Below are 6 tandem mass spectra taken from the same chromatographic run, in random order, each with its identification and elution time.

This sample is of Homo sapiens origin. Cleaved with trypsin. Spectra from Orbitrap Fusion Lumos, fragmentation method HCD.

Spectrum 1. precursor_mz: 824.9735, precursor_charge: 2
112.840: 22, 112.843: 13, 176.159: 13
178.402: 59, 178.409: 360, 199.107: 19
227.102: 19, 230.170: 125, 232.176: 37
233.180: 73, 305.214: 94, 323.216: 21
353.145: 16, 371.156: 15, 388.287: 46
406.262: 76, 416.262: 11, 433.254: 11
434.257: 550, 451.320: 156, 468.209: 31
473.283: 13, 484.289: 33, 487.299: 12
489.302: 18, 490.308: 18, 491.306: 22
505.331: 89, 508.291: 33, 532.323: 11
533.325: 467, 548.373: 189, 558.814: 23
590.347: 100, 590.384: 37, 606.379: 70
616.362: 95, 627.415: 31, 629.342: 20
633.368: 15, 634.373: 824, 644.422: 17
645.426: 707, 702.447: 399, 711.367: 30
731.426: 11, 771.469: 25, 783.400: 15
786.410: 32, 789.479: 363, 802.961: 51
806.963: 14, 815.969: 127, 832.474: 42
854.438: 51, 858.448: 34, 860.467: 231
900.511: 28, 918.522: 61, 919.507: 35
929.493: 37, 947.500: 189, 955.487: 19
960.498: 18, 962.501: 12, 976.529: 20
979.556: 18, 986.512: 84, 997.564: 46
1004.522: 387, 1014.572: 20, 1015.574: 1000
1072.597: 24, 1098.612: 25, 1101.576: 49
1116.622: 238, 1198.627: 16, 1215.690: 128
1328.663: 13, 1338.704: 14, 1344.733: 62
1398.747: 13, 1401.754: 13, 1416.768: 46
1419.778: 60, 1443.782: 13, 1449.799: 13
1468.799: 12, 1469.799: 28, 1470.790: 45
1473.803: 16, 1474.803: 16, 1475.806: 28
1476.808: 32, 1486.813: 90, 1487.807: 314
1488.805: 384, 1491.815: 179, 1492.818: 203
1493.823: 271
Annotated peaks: 451.320 y1, 548.373 y2, 645.426 y3, 702.447 y4, 789.479 y5, 918.522 y6, 1015.574 y7, 508.291 y7 2+, 1116.622 y8, 558.814 y8 2+, 1215.690 y9, 434.257 b1, 533.325 b2, 634.373 b3, 731.426 b4, 860.467 b5, 947.500 b6, 1004.522 b7, 1101.576 b8, 1198.627 b9, 627.415 y3-H2O, 771.469 y5-H2O, 900.511 y6-H2O, 997.564 y7-H2O, 1098.612 y8-H2O, 616.362 b3-H2O, 929.493 b6-H2O, 986.512 b7-H2O, 406.262 a1, 505.331 a2, 606.379 a3, 832.474 a5, 919.507 a6, 976.529 a7, 815.969 p-H2O 2+, 199.107 int TP, 227.102 int PE, 371.156 int PESG, 468.209 int PESGP, 305.214 intact tag
Best candidate: [TMTpro]-EVTPESGPPK[TMTpro]
Conf.: confident, 99%
RT (min): 12.0

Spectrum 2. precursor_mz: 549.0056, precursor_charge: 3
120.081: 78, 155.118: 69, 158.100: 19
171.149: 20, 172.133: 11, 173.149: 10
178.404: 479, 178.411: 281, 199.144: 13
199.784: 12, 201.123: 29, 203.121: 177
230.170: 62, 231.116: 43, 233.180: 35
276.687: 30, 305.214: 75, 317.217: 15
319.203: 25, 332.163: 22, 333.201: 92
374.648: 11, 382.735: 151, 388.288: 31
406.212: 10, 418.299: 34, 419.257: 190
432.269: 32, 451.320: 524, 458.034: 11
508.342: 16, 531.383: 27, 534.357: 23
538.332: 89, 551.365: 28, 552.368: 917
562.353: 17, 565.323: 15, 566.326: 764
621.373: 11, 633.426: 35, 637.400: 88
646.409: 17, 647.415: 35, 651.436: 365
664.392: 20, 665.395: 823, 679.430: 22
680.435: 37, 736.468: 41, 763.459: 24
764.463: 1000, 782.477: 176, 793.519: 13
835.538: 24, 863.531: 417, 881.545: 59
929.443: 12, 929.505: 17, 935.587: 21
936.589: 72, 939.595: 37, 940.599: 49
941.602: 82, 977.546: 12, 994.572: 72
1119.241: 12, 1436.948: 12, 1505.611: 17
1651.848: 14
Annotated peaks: 451.320 y1, 552.368 y2, 276.687 y2 2+, 651.436 y3, 782.477 y4, 881.545 y5, 419.257 b1, 566.326 b2, 665.395 b3, 764.463 b4, 863.531 b5, 994.572 b6, 534.357 y2-H2O, 633.426 y3-H2O, 317.217 y3-H2O 2+, 382.735 y4-H2O 2+, 432.269 y5-H2O 2+, 977.546 b6-NH3, 538.332 a2, 637.400 a3, 736.468 a4, 835.538 a5, 171.149 int VV-CO, 199.144 int VV, 201.123 int VT, 203.121 int VM-CO, 231.116 int VM, 332.163 int MVT, 120.081 imm. F, 305.214 intact tag
Best candidate: [TMTpro]-NFVVVMVTK[TMTpro]
Conf.: confident, 99%
RT (min): 63.4

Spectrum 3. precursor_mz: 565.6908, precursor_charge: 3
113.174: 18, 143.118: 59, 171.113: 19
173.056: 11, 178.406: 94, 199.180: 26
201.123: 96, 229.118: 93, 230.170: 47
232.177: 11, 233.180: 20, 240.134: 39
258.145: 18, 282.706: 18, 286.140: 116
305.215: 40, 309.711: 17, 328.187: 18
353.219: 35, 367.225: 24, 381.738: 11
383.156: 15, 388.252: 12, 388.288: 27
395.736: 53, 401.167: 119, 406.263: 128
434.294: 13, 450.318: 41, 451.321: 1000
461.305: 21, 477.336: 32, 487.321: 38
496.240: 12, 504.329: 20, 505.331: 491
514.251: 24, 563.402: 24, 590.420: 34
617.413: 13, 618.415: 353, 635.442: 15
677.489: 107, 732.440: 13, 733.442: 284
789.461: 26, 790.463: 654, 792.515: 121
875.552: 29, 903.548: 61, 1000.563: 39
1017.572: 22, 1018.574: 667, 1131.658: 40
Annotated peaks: 451.321 y1, 282.706 y2 2+, 677.489 y3, 792.515 y4, 406.263 b1, 505.331 b2, 618.415 b3, 733.442 b4, 790.463 b5, 903.548 b6, 1018.574 b7, 1131.658 b8, 434.294 y1-NH3, 388.252 y4-NH3 2+, 487.321 b2-H2O, 1000.563 b7-H2O, 477.336 a2, 590.420 a3, 875.552 a6, 143.118 int GL-CO, 171.113 int GL, 173.056 int DG, 201.123 int ID-CO, 229.118 int ID, 286.140 int IDG, 328.187 int VID, 401.167 int DGLD, 305.215 intact tag
Best candidate: [TMTpro]-TVIDGLDLLK[TMTpro]
Conf.: confident, 99%
RT (min): 77.8

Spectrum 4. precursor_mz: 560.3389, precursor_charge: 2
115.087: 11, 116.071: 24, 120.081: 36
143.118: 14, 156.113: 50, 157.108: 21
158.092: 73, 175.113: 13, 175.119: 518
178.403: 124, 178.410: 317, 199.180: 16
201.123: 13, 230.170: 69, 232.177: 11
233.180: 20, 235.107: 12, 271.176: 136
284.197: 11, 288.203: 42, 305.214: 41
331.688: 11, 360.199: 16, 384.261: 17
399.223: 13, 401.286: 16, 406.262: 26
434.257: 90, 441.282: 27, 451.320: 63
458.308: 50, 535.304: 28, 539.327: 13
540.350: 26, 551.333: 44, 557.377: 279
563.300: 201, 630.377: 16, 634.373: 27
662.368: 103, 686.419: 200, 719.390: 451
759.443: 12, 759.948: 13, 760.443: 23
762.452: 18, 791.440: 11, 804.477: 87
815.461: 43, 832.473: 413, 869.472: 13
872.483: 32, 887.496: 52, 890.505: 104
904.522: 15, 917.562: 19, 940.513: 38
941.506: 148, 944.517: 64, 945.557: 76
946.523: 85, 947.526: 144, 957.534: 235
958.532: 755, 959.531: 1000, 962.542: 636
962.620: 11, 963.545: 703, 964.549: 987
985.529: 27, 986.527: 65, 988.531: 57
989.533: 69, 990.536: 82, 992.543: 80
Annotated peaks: 175.119 y1, 288.203 y2, 401.286 y3, 458.308 y4, 557.377 y5, 686.419 y6, 434.257 b1, 563.300 b2, 662.368 b3, 719.390 b4, 832.473 b5, 945.557 b6, 157.108 y1-H2O, 158.092 y1-NH3, 271.176 y2-NH3, 384.261 y3-NH3, 441.282 y4-NH3, 540.350 y5-NH3, 406.262 a1, 535.304 a2, 634.373 a3, 804.477 a5, 917.562 a6, 551.333 p-H2O 2+, 284.197 int GLL, 399.223 int EVGL, 305.214 intact tag
Best candidate: [TMTpro]-EEVGLLR
Conf.: confident, 99%
RT (min): 20.0

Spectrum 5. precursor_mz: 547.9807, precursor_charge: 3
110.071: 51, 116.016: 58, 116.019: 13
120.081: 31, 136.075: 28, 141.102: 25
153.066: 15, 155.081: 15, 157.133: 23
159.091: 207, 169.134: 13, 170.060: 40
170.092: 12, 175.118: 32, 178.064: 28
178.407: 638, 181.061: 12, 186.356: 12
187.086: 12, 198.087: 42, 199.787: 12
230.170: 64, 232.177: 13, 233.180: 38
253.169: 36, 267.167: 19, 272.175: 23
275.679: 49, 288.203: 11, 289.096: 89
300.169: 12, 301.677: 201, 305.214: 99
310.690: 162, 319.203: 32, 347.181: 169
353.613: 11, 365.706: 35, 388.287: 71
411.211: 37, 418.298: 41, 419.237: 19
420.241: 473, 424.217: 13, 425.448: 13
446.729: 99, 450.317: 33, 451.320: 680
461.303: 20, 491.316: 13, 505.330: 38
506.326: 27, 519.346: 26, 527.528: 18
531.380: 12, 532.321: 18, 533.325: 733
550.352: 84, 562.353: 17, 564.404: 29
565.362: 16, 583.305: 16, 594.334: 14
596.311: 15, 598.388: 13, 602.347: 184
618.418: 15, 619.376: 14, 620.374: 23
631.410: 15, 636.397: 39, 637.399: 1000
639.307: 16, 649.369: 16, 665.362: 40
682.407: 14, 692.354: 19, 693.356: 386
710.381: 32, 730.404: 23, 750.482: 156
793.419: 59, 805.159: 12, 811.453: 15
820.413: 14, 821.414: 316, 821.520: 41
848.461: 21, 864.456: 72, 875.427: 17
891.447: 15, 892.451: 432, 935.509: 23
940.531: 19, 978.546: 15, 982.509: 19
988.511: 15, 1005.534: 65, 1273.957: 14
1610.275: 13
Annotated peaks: 451.320 y1, 637.399 y2, 319.203 y2 2+, 750.482 y3, 821.520 y4, 420.241 b1, 533.325 b2, 693.356 b3, 821.414 b4, 892.451 b5, 1005.534 b6, 620.374 y2-NH3, 310.690 y2-NH3 2+, 875.427 b5-NH3, 988.511 b6-NH3, 505.330 a2, 665.362 a3, 793.419 a4, 864.456 a5, 272.175 int IW-CO, 289.096 int C[Carbamidomethyl]Q, 300.169 int IW, 159.091 imm. W, 305.214 intact tag
Best candidate: [TMTpro]-DIC[Carbamidomethyl]QAIWK[TMTpro]
Conf.: confident, 99%
RT (min): 42.7

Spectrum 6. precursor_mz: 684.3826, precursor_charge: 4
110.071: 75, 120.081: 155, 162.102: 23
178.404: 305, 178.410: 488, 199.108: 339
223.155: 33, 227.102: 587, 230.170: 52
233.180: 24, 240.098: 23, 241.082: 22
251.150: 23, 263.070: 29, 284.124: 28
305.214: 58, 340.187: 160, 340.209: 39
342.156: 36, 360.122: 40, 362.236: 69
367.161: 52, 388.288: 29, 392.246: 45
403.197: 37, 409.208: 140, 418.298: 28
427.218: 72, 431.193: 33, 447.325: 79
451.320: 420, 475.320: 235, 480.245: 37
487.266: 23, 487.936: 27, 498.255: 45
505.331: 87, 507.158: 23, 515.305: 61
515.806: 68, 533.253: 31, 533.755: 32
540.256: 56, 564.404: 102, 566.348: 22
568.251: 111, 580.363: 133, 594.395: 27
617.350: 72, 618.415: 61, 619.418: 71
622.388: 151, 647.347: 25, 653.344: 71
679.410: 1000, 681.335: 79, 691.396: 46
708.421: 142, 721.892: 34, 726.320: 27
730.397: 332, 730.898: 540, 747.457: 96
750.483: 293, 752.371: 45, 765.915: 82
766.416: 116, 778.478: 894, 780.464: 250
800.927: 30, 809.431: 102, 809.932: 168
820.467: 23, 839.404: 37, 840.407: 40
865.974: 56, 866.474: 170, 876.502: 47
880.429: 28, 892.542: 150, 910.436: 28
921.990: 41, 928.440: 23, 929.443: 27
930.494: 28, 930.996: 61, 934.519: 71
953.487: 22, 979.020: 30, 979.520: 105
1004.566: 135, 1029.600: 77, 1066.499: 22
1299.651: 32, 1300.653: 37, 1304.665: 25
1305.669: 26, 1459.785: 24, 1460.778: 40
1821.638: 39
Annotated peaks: 451.320 y1, 580.363 y2, 708.421 y3, 892.542 y5, 1029.600 y6, 515.305 y6 2+, 617.350 y8 2+, 1459.785 y10, 730.397 y10 2+, 487.266 y10 3+, 765.915 y11 2+, 809.431 y12 2+, 865.974 y13 2+, 930.494 y14 2+, 979.020 y15 2+, 362.236 b1, 475.320 b2, 622.388 b3, 679.410 b4, 778.478 b5, 1004.566 b7, 921.990 b15 2+, 691.396 y3-NH3, 447.325 a2, 594.395 a3, 750.483 a5, 199.108 int PE-CO, 223.155 int HI-CO, 227.102 int PE, 251.150 int HI, 284.124 int PEG, 340.187 int PEL, 342.156 int GFH, 427.218 int PELS, 431.193 int PEGF, 498.255 int PELSA, 568.251 int PEGFH, 681.335 int PEGFHI, 110.071 imm. H, 120.081 imm. F, 305.214 intact tag, 515.806 y6 2+ iso1, 730.898 y10 2+ iso1, 766.416 y11 2+ iso1, 809.932 y12 2+ iso1, 930.996 y14 2+ iso1, 1460.778 y10 iso1
Best candidate: [TMTpro]-GLFGVPELSAPEGFHIAQEK[TMTpro]
Conf.: confident, 99%
RT (min): 79.2